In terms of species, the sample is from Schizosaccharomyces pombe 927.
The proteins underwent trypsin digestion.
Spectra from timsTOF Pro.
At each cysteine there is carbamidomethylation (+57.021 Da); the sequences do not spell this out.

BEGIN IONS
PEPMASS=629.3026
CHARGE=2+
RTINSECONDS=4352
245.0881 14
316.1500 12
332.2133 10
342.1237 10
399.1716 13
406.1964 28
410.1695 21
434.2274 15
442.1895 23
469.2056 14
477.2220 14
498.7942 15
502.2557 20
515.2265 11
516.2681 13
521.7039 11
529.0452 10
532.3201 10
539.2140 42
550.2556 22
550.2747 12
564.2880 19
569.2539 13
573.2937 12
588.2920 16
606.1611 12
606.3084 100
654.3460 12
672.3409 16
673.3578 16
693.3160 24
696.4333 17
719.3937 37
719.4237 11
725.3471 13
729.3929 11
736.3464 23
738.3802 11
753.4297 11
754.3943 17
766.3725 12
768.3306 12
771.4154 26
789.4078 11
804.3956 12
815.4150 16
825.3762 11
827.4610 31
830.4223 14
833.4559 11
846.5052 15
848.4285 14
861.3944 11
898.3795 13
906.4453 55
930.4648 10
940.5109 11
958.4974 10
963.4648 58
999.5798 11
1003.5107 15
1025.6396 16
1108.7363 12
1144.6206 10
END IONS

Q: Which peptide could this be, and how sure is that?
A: FFDEISLDSGK (0.99)

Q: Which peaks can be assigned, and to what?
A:
y4 406.1964
y6 606.3084
y7 719.3937
y8 848.4285
y9 963.4648
b3 410.1695
b4 539.2140
y5-NH3 502.2557
y6-H2O 588.2920
y8-H2O 830.4223
internal-SLD 316.1500

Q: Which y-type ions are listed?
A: y4, y6, y7, y8 and y9.

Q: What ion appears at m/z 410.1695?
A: m/z 410.1695 = b3; the first 3 residues (FFD), charge 1+.

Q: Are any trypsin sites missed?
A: It has none.